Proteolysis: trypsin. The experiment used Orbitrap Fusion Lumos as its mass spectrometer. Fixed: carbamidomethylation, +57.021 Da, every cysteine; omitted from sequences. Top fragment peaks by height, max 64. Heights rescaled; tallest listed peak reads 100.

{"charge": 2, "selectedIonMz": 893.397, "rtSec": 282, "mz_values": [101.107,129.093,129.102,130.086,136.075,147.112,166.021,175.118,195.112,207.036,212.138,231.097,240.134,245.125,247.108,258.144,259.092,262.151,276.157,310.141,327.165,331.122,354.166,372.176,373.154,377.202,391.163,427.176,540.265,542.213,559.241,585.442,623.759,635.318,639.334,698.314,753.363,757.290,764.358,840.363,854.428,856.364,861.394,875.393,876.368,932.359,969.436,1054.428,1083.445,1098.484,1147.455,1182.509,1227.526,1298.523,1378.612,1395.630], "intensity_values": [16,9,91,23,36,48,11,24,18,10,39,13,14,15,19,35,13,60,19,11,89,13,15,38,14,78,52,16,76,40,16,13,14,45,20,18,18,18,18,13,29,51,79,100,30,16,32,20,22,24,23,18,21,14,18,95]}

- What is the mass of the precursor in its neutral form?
  1784.779 Da, from (m/z − 1.00728) × 2.

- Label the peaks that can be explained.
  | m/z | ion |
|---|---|
| 101.107 | a1 |
| 129.102 | y1-H2O |
| 130.086 | y1-NH3 |
| 136.075 | Y immonium |
| 147.112 | y1 |
| 212.138 | b2-CH4SO |
| 231.097 | internal TE |
| 258.144 | y2-H2O |
| 259.092 | internal EE |
| 276.157 | y2 |
| 327.165 | b3-CH4SO |
| 331.122 | internal DTN |
| 373.154 | b3-H2O |
| 377.202 | y3 |
| 391.163 | b3 |
| 540.265 | y4 |
| 623.759 | b11++ |
| 639.334 | y5 |
| 698.314 | y12++ |
| 753.363 | y6 |
| 854.428 | y7 |
| 861.394 | p-CH4SO++ |
| 932.359 | b8 |
| 969.436 | y8 |
| 1098.484 | y9 |
| 1147.455 | b10 |
| 1227.526 | y10 |
| 1378.612 | y12-NH3 |
| 1395.630 | y12 |

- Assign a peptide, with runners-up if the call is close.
  KM(ox)DPAEEDTNVYTEK, near certain, 99%

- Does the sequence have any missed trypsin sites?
  Cleavage was missed after K1, for a total of 1.

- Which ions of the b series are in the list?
  b3, b8, b10 and b11.

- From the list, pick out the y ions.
  y1, y2, y3, y4, y5, y6, y7, y8, y9, y10 and y12.

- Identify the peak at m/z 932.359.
  What appears at m/z 932.359 is b8, namely the first 8 residues (KMDPAEED), charge 1+.